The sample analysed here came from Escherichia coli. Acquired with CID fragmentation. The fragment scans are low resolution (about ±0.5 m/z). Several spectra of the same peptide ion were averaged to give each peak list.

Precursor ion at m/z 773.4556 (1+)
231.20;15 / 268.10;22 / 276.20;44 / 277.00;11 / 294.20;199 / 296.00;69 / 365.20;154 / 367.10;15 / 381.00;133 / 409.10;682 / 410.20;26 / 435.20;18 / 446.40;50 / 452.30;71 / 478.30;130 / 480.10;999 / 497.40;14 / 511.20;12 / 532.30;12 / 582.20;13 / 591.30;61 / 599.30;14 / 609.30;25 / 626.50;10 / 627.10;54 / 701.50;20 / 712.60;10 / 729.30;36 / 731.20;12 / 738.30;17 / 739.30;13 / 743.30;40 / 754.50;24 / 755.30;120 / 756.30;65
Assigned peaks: 294.20 (y2 +FK); 365.20 (y3 +A); 478.30 (y4 +L); 591.30 (y5 +I); 409.10 (b4); 480.10 (b5 +A); 609.30 (b6-H2O); 268.10 (a3); 381.00 (a4); 755.30 (parent-H2O); 410.20 (b4 iso1)
Top candidate: Q(pyro)AILAFK
Conf.: 99%
PTMs: cyclisation to pyroglutamate on Q1
Calculated mass: 772.4483 Da
Explained intensity: 79%
From protein: DNA-binding and peroxide stress resistance protein YaaA (yaaA, P0A8I3)
Position in protein: 78-84
Organism: Escherichia coli
Residues the ladder does not order: Q1-A2, F6-K7